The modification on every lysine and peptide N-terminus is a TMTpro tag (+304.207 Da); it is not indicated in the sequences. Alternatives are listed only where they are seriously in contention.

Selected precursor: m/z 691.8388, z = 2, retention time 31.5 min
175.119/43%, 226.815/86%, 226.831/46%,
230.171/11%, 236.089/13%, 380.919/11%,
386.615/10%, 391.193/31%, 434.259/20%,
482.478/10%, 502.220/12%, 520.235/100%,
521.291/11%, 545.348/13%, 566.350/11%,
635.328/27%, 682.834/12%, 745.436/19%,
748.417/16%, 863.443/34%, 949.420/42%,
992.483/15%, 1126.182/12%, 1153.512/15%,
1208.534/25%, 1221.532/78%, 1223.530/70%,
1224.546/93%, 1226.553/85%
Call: ESNLDESER, near certain
Modifications: only the fixed ones; Error: -1.1 ppm; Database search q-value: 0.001; Species: Bdellovibrio bacteriovorus; Order taken from the database: S7-E8
Fragment assignments: y1 at 175.12 | y3 at 391.19 | y4 at 520.24 | y8 at 949.42 | b1 at 434.26 | b2 at 521.29 | b3 at 635.33 | b4 at 748.42 | b5 at 863.44 | b6 at 992.48 | y4-H2O at 502.22 | p-H2O++ at 682.83

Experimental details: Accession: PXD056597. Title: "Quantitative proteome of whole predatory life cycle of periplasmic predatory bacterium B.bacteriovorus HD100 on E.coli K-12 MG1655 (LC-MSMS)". Sample: Bdellovibrio bacteriovorus HD100. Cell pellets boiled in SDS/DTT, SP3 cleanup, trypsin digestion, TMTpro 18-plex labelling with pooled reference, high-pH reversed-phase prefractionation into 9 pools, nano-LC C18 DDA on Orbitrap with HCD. Experimental condition: strain: HD100 and K-12 MG1655; material: cell pellet; genotype: wild type; medium: Ca/HEPES buffer. The peptides result from digestion with trypsin. MS/MS acquired on Orbitrap Fusion Lumos.